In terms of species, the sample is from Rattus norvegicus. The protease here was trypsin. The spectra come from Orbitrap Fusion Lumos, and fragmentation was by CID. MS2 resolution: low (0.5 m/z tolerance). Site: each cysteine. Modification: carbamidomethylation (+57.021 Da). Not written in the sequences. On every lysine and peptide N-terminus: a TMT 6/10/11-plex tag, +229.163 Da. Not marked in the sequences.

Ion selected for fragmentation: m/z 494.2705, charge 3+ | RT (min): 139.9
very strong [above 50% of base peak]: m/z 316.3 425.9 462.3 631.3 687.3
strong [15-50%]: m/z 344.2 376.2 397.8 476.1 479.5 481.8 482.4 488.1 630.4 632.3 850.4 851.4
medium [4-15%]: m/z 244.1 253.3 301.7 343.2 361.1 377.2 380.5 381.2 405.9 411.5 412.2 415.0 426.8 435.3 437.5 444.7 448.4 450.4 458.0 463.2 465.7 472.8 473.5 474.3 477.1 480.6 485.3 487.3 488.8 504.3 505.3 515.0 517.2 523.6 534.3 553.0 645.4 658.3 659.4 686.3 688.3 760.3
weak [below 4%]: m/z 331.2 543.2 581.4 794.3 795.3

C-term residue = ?
Arginine, symbol R.

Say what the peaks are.
435.3 y(3) | 534.3 y(4) | 631.3 y(5) | 316.3 y(5)^2+ | 794.3 y(6) | 397.8 y(6)^2+ | 630.4 b(4) | 687.3 b(5) | 344.2 b(5)^2+ | 850.4 b(6) | 425.9 b(6)^2+ | 474.3 b(7)^2+ | 632.3 y(5) isotope | 688.3 b(5) isotope

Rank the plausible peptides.
ADTIGYPVM(ox)IR (0.99)

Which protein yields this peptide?
Carbamoyl-phosphate synthase [ammonia], mitochondrial (Cps1, P07756), residues 577 to 587.

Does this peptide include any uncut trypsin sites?
Missed sites: 0.